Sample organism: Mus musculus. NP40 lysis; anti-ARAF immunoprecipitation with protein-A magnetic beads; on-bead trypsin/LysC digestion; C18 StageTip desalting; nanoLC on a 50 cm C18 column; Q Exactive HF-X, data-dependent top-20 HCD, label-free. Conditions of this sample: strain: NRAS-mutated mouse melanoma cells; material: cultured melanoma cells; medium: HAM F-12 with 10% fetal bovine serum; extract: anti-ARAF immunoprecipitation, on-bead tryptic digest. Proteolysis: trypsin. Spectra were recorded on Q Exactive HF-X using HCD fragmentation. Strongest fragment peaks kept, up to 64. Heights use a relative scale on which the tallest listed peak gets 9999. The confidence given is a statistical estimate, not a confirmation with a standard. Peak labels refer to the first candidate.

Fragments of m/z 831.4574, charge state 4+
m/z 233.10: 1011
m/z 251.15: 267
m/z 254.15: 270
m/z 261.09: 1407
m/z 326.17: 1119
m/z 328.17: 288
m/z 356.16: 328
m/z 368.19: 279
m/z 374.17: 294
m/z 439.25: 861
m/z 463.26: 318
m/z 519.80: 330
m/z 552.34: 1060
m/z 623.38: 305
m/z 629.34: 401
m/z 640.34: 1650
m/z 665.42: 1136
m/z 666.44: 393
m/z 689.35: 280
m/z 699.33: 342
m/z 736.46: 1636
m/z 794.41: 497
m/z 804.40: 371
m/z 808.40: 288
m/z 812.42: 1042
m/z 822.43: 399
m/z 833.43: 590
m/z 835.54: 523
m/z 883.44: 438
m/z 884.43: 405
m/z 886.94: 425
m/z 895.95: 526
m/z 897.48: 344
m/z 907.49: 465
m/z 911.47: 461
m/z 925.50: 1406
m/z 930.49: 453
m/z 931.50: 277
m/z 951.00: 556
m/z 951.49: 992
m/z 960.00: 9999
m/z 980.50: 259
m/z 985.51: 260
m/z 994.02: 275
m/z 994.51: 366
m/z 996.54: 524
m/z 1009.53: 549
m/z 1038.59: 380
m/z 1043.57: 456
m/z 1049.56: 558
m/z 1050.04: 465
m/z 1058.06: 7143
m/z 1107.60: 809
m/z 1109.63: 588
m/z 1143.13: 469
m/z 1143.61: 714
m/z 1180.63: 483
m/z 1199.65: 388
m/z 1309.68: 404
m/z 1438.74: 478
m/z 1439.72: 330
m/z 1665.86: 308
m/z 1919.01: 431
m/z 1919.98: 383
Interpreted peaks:
y5 689.35
y7 930.49
y8 1043.57
y9 1180.63
y10 1309.68
y11 1438.74
y13 1665.86
y13(2+) 833.43
y15(2+) 911.47
y16 1919.01
y16(2+) 960.00
y16(3+) 640.34
y17(2+) 1009.53
y18(2+) 1058.06
y19(2+) 1107.60
y20(2+) 1143.13
y21(2+) 1199.65
b2 261.09
b3 374.17
b6 699.33
b7 812.42
b8 925.50
b9 1038.59
b10 1109.63
y16-H2O(2+) 951.00
y16-NH3(2+) 951.49
y18-NH3(2+) 1049.56
b3-H2O 356.16
b7-H2O 794.41
b8-H2O 907.49
a2 233.10
int HL 251.15
int VPG 254.15
int PLD 326.17
int PGVN 368.19
int IPLD 439.25
int PLDLL 552.34
int PLDLLL 665.42
Assignment: EMIPLDLLLAVPVPGVNIEEHLQLRQEEK
Confidence: 99%
Molecular formula: C149H248N38O45S
Theoretical neutral mass: 3321.8006 Da
Precursor mass error: -0.0 ppm
Backbone bonds with an ion: 18 of 28
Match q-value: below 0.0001
Measured neutral mass: 3321.800 Da